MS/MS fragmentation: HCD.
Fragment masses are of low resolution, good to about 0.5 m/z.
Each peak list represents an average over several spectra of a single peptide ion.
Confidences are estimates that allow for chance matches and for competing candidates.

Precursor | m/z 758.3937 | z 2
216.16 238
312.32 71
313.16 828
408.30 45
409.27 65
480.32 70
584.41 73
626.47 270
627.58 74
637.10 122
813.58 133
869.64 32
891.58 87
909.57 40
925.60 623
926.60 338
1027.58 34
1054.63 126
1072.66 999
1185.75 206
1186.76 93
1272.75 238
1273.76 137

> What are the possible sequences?
NESIFGELHTQIK [confident]

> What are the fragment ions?
626.47 (y5), 925.60 (y8), 1072.66 (y9), 1185.75 (y10), 1272.75 (y11), 637.10 (y11(2+)), 1027.58 (b9), 1054.63 (y9-H2O), 584.41 (y10-H2O(2+)), 313.16 (b3-H2O), 216.16 (a2), 627.58 (y5 13C), 926.60 (y8 13C), 1186.76 (y10 13C), 1273.76 (y11 13C)

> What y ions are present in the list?
y5, y8, y9, y10 and y11.